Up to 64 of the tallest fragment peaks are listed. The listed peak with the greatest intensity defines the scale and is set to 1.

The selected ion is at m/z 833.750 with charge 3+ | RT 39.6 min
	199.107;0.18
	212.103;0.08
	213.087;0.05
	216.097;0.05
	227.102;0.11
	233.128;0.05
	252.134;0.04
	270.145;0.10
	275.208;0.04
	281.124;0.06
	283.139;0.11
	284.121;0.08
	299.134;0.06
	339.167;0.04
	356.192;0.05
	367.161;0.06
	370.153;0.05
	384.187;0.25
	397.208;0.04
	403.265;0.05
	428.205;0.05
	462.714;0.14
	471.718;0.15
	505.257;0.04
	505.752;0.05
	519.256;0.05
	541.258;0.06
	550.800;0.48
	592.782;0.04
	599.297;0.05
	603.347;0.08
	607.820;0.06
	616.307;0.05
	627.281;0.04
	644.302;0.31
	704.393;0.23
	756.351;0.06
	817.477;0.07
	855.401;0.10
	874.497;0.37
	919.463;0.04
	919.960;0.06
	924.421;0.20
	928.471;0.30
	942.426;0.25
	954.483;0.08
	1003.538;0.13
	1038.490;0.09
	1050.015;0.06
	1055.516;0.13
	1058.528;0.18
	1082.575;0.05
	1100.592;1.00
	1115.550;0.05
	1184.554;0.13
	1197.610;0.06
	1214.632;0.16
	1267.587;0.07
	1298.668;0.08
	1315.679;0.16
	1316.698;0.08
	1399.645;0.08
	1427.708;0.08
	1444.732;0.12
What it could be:
  TPANPYPNSIETNPEGLTAEQKK: moderate
  PTANPYPNSIETNPEGLTAEQKK: very low
Neutral mass: 2498.228 Da
Peak identities for the leading candidate:
ion	m/z
y2+	275.208
y3+	403.265
y5+	603.347
y6+	704.393
y7+	817.477
y8+	874.497
y9+	1003.538
y10+	1100.592
y10++	550.800
y11+	1214.632
y11++	607.820
y12+	1315.679
y13+	1444.732
y17++	928.471
y19++	1058.528
y20++	1115.550
b2+	199.107
b3+	270.145
b4+	384.187
b6+	644.302
b8+	855.401
b9+	942.426
b10+	1055.516
b11+	1184.554
b13+	1399.645
y10-H2O+	1082.575
y11-NH3+	1197.610
y13-NH3+	1427.708
y17-H2O++	919.463
y17-NH3++	919.960
y19-NH3++	1050.015
b3-H2O+	252.134
b4-NH3+	367.161
b6-NH3+	627.281
b9-H2O+	924.421
b10-NH3+	1038.490
b12-H2O+	1267.587
a4+	356.192
a6+	616.307
int NP	212.103
int TN	216.097
int PE	227.102
int PNS-H2O	281.124
int PAN	283.139
int PEG	284.121
int PNS	299.134
int PEGL	397.208
int PNSIE	541.258

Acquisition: The origin of the sample is Maribacter sp. MAR_2009_72. The sample: strain: MAR_2009_72 (DSM 29384); material: cells; medium: HaHa_100V with 0.3 g/L casamino acids; treatment: galactose; dose: 2 g/L; time: harvest at OD600 0.25. enzyme=trypsin. Setup: Q Exactive HF, HCD.